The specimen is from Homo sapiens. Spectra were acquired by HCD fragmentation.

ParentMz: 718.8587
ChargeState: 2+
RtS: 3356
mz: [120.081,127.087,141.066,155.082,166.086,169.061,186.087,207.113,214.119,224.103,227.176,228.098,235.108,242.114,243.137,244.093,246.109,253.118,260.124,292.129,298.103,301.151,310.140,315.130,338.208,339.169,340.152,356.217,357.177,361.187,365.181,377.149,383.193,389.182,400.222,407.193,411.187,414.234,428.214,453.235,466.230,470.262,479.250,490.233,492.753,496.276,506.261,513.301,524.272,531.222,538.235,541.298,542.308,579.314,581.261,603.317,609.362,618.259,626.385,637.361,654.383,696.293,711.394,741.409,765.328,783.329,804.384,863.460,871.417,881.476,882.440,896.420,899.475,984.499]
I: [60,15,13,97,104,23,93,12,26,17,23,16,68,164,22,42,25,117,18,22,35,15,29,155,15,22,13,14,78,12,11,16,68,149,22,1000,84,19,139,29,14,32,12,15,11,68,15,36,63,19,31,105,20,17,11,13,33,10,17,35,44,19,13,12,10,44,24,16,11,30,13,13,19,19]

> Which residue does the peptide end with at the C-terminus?
F, phenylalanine.

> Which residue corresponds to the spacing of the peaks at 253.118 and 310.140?
Delta = 57.022; match: glycine (G) (residue mass 57.021).

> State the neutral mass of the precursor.
A neutral mass of 1435.703 Da follows from (m/z − 1.00728) × 2.

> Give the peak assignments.
166.086 y1 +F; 253.118 y2 +S; 310.140 y3 +G; 407.193 y4 +P; 538.235 y5 +M; 783.329 y8 +STG; 896.420 y9 +L; 186.087 b2 +AN; 315.130 b3 +E; 428.214 b4 +L; 541.298 b5 +L; 654.383 b6 +L; 741.409 b7 +S; 899.475 b9 +TG; 235.108 y2-H2O; 292.129 y3-H2O; 389.182 y4-H2O; 765.328 y8-H2O; 169.061 b2-NH3; 298.103 b3-NH3; 411.187 b4-NH3; 524.272 b5-NH3; 637.361 b6-NH3; 881.476 b9-H2O; 400.222 a4; 513.301 a5; 626.385 a6; 127.087 internal-PG-CO; 155.082 internal-PG; 224.103 internal-PGS-H2O; 227.176 internal-LL; 228.098 internal-STG-H2O; 242.114 internal-PGS; 244.093 internal-NE; 246.109 internal-STG; 338.208 internal-ELL-H2O; 339.169 internal-NEL-H2O; 356.217 internal-ELL; 357.177 internal-NEL; 377.149 internal-STGM; 470.262 internal-NELL; 120.081 immonium F

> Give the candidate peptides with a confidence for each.
1. ANELLLSTGMPGSF, confident

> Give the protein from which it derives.
SH2 domain-containing protein 4A (SH2D4A, Q9H788), residues 357 to 370.

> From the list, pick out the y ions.
y1, y2, y3, y4, y5, y8 and y9.

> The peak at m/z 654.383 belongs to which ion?
m/z 654.383, ion b6, the first 6 residues (ANELLL), charge 1+.